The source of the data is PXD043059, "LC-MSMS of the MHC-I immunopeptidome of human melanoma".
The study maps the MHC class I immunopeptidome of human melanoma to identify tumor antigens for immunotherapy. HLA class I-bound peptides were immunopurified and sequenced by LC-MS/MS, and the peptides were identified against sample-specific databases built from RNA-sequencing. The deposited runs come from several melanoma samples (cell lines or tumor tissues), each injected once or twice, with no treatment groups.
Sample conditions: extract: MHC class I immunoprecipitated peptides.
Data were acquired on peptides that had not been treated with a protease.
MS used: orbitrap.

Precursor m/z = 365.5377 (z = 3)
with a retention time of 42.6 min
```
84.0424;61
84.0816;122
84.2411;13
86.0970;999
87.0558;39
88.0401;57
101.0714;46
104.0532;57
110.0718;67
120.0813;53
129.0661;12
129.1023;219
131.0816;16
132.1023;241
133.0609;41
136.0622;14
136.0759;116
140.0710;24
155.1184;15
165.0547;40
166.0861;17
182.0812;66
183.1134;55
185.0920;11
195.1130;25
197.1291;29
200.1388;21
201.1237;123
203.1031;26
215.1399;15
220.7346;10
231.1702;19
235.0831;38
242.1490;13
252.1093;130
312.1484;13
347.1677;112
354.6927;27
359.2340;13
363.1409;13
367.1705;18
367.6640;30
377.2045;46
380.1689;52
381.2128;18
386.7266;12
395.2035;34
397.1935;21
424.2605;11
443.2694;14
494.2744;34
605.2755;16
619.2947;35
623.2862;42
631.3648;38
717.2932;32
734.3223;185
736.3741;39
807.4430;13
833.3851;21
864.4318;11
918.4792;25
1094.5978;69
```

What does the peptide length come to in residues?
Length: 9 residues.

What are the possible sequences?
* NHQKDIQVL, near certain, 99%

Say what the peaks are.
immonium K-NH3 at 84.0816, immonium L/I at 86.0970, a1 at 87.0558, immonium D at 88.0401, immonium Q at 101.0714, immonium H at 110.0718, y1 at 132.1023, y2 at 231.1702, b2-NH3 at 235.0831, int(IQ) at 242.1490, b2 at 252.1093, b5++ at 312.1484, b3-NH3 at 363.1409, b3 at 380.1689, b5-H2O at 605.2755, b5 at 623.2862, b6 at 736.3741, b7 at 864.4318, precursor at 1094.5978

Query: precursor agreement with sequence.
The m/z calculates to 365.5366, so the error is +3.0 ppm.